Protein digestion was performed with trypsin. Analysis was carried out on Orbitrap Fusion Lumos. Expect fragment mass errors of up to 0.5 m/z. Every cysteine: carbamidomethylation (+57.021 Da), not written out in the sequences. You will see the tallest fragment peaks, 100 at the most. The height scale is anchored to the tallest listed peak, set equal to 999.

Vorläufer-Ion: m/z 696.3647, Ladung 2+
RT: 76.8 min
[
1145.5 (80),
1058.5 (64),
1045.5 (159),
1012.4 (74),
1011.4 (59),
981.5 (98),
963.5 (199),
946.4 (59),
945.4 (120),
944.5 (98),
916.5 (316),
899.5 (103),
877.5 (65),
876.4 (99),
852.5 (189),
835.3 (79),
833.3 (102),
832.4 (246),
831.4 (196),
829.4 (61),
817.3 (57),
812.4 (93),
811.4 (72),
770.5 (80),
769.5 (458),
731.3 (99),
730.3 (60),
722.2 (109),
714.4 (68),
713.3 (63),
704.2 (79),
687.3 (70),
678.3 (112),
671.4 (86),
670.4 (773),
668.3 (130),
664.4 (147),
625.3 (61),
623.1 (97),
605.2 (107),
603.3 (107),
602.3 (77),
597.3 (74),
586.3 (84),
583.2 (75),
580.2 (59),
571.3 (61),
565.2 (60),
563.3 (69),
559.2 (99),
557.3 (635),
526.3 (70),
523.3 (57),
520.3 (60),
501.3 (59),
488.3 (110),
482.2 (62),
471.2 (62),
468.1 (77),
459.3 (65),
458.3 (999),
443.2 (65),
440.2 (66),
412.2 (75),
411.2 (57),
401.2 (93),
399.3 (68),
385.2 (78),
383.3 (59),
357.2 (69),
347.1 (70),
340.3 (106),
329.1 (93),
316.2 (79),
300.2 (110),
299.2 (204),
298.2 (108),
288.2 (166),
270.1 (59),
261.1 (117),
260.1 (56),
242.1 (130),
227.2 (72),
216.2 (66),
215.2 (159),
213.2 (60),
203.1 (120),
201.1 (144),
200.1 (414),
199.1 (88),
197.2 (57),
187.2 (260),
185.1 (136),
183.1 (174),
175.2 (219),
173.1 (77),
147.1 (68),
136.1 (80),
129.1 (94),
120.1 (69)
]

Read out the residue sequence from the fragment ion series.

The precursor's neutral mass is 1390.715 Da, given m/z 696.3647 and charge 2+.

Stepping through the y ions from the C-terminus, beginning from water plus a proton (19.018):
y1 175.2: +156.2 = R
y2 288.2: +113.0 = L/I
y3 401.2: +113.0 = L/I
y4 458.3: +57.1 = G
y5 557.3: +99.0 = V
y6 670.4: +113.1 = L/I
y7 769.5: +99.1 = V
y8 916.5: +147.0 = a mass that would fit F, or M(+15.99)
y9 1045.5: +129.0 = E
Mass difference, last y ion to MH+: 346.2 = a gap that fits C(+57.02) + W (order open)

b ions in order from the N-terminus, measured from a proton (1.007):
b2 203.1: +202.1 = a gap that fits A + M, or D + S, or T + T (order open)
b3 260.1: +57.0 = G
b4 347.1: +87.0 = S
b6 623.1: +276.0 = a gap that fits E + F, or E + M(+15.99), or L/I + Y (order open)
b7 722.2: +99.1 = V
b8 835.3: +113.1 = L/I

Partial sequence: (202.1 Da)GSE(147.0 Da)VLVGLLR. L is written for L/I.

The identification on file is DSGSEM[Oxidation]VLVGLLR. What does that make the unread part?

202.1 = DS (calculated 202.059)
147.0 = M[Oxidation] (calculated 147.035)
Calculated mass 1390.713 Da; observed 1390.715 Da.

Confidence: 99%
Identified fragments: y1+ (175.2); y2+ (288.2); y3+ (401.2); y4+ (458.3); y5+ (557.3); y6+ (670.4); y7+ (769.5); y8+ (916.5); y9+ (1045.5); b2+ (203.1); b3+ (260.1); b4+ (347.1); b6+ (623.1); b7+ (722.2); b8+ (835.3); y2-H2O+ (270.1); y3-H2O+ (383.3); y4-H2O+ (440.2); y8-NH3+ (899.5); b2-H2O+ (185.1); b3-H2O+ (242.1); b4-H2O+ (329.1); b6-H2O+ (605.2); b7-H2O+ (704.2); b8-H2O+ (817.3); y4+ M+1 (459.3); y6+ M+1 (671.4); y7+ M+1 (770.5)